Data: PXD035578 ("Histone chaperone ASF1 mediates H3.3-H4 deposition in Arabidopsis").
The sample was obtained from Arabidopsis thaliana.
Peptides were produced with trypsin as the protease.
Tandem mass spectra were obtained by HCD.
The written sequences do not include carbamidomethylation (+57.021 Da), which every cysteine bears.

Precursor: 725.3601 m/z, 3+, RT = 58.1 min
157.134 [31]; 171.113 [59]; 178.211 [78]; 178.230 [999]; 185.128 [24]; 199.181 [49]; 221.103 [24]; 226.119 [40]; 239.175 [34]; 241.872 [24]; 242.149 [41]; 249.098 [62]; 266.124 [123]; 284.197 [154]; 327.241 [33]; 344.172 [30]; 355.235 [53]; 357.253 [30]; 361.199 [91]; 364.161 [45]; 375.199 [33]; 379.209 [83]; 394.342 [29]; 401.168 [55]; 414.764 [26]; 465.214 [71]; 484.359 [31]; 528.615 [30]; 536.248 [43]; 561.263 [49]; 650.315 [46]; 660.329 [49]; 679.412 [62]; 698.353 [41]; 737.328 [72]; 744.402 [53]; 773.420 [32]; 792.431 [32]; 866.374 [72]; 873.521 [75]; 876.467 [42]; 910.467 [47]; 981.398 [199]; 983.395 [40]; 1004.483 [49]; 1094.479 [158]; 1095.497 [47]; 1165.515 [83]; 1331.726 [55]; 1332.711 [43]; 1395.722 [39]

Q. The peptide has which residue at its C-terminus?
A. Lysine [K].

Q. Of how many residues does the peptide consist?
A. The peptide is 20 residues long.

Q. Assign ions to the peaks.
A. 375.20 = y3 | 561.26 = y5 | 660.33 = y6 | 773.42 = y7 | 910.47 = y8 | 1395.72 = y13 | 698.35 = y13++ | 266.12 = b2 | 379.21 = b3 | 650.32 = b6 | 1004.48 = b10 | 249.10 = b2-NH3 | 361.20 = b3-H2O

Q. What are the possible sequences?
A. {"HQLPSSEPGALM(+15.99)HLVADNNK": "firm, 99%"}

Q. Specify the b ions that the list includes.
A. b2, b3, b6 and b10.